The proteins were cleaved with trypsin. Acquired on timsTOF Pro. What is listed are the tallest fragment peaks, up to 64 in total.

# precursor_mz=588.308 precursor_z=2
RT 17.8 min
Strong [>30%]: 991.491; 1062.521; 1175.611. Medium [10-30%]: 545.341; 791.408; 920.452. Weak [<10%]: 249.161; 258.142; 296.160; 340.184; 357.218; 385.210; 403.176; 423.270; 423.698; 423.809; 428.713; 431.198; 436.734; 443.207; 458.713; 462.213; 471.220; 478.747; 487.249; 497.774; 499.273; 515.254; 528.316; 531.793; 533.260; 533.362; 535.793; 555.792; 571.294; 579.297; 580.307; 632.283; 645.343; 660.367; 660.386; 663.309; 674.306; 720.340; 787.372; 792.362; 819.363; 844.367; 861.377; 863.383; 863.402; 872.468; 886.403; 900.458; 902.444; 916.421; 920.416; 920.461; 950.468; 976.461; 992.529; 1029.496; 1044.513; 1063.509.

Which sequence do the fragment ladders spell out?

A neutral mass of 1174.601 Da follows from the precursor at m/z 588.308 with charge 2+.

y-ion ladder, read starting at the C-terminus, from H2O plus a proton (19.018):
y ion 545.341: +526.323 = a gap that this step does not resolve
y ion 660.367: +115.026 = D
y ion 791.408: +131.041 = M
y ion 920.452: +129.044 = E
y ion 991.491: +71.039 = A
y ion 1062.521: +71.030 = A
Gap between the last y ion and the whole peptide (MH+): 113.09 = L/I

Series: b; read from: N-terminus; start: a proton (1.007):
b ion 385.210: +384.203 = a gap that this step does not resolve
b ion 787.372: +402.162 = a gap that this step does not resolve
b ion 900.458: +113.086 = L/I
b ion 1029.496: +129.038 = E
From the final b ion to the full peptide (MH+, water subtracted): 128.10 = K

Across the two ladders, b 787.372 to the complement of y 545.341: 156.10 = R

The sequence assigned to this spectrum is IAAEMDRIEK, and its computed mass is 1174.602 Da. The mass differences alone cannot distinguish L from I.

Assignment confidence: very strong, 99%
What each peak is: 545.341 [y4]; 660.367 [y5]; 791.408 [y6]; 920.452 [y7]; 991.491 [y8]; 1062.521 [y9]; 385.210 [b4]; 787.372 [b7]; 900.458 [b8]; 1029.496 [b9]; 515.254 [b9²⁺]; 258.142 [y2-H2O]; 528.316 [y4-NH3]; 902.444 [y7-H2O]; 487.249 [y8-H2O²⁺]; 1044.513 [y9-H2O]; 872.468 [a8]; 579.297 [parent-H2O²⁺]; 1175.611 [parent]; 403.176 [internal-MDR]